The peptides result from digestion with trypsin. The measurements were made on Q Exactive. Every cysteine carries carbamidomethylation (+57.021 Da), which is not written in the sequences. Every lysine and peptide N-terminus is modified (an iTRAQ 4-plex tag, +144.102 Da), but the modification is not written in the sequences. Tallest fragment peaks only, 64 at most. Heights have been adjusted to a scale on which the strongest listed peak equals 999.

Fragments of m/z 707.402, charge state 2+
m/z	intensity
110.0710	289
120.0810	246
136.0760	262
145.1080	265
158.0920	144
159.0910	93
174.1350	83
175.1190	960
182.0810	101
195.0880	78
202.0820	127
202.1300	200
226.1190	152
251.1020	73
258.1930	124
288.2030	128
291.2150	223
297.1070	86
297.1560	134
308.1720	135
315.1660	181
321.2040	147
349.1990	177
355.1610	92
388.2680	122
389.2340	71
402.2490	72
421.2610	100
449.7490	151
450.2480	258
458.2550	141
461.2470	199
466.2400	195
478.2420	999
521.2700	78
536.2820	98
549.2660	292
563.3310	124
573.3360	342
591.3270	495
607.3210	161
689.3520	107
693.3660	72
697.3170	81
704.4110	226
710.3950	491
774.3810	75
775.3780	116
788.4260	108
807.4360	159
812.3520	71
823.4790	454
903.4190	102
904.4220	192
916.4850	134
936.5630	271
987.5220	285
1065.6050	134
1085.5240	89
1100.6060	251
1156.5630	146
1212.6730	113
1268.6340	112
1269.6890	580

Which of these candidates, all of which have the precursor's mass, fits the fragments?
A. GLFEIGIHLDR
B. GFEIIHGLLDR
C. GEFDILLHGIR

B = GFEIIHGLLDR. Matches among the b and y ions: 7 for A, 13 for B and 6 for C.

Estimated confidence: 99%
Peaks accounted for: 478.2420 is b3+, 175.1190 is y1+, 591.3270 is b4+, 710.3950 is y6+, 823.4790 is y7+, 573.3360 is y5+, 110.0710 is imm(H), 936.5630 is y8+, 145.1080 is intact tag, 450.2480 is a3+, 120.0810 is imm(F), 704.4110 is b5+, 202.1300 is b1+, 349.1990 is b2+, 449.7490 is b7++, 321.2040 is a2+, 158.0920 is y1-NH3+, 308.1720 is internal-IHG, 1065.6050 is y9+, 563.3310 is a4+, 1212.6730 is y10+, 174.1350 is a1+, 195.0880 is internal-HG, 693.3660 is y6-NH3+